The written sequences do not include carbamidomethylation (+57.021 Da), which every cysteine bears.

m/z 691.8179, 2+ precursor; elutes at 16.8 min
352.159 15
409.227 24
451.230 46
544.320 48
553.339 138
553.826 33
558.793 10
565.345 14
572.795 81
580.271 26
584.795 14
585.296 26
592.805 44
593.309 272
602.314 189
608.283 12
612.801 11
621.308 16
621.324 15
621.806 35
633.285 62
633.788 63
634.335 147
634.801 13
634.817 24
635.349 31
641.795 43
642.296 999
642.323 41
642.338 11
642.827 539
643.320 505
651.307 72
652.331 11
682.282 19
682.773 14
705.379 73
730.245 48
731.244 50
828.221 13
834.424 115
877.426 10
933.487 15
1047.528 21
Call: AS[+79.9663]PNVEAPQPHR
ID confidence: almost certain
Modified residues: phosphorylation on S2 | Error: +5.3 ppm | Share of listed intensity explained: 29% | Bond coverage: 7 of 11 | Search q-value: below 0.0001 | Species: Homo sapiens | Neutral mass: 1381.621 Da
Fragment annotation: 352.159 b4-H3PO4+ | 409.227 y3+ | 451.230 b5-H3PO4+ | 572.795 y10++ | 580.271 b6-H3PO4+ | 634.335 y5+ | 642.827 precursor-H3PO4++ | 651.307 b7-H3PO4+ | 705.379 y6+ | 834.424 y7+ | 933.487 y8+ | 1047.528 y9+

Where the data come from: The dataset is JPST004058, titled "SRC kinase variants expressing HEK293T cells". The sample was prepared from Homo sapiens. Sample details: strain: HEK293T; material: cell lysate; extract: TiO2 phosphopeptide enrichment. Protein cleavage by trypsin.